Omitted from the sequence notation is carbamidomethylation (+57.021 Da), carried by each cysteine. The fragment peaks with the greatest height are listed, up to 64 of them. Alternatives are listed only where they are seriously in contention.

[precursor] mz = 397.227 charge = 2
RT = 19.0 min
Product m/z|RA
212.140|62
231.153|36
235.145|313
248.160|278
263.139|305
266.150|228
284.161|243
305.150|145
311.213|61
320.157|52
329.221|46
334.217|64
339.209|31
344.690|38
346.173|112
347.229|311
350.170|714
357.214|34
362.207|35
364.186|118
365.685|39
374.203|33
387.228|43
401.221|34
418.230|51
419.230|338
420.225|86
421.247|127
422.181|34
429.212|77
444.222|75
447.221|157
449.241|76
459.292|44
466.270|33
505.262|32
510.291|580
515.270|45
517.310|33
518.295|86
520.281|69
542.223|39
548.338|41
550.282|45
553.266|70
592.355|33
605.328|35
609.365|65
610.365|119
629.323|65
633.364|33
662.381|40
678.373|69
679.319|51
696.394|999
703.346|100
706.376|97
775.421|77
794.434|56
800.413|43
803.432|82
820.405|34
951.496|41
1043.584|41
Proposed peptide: PSVYVTK (99%)
Formula: C37H60N8O11
Monoisotopic mass: 792.4382 Da
Matched intensity: 66%
Backbone bonds with an ion: 5 of 6
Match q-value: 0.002
Interpreted peaks:
int(VY-CO) 235.145
y2 248.160
int(VY) 263.139
b3-H2O 266.150
b3 284.161
y3-H2O 329.221
y3 347.229
int(SVY) 350.170
int(VYV) 362.207
int(YVT) 364.186
a4 419.230
b4-H2O 429.212
b4 447.221
int(SVYV) 449.241
y4 510.291
y5 609.365
b6-H2O 629.323
y6-H2O 678.373
y6 696.394

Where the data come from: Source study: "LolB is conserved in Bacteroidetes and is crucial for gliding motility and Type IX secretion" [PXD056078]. The sample material stems from Flavobacterium johnsoniae. Proteins were proteolysed with trypsin. The data come from timsTOF Pro.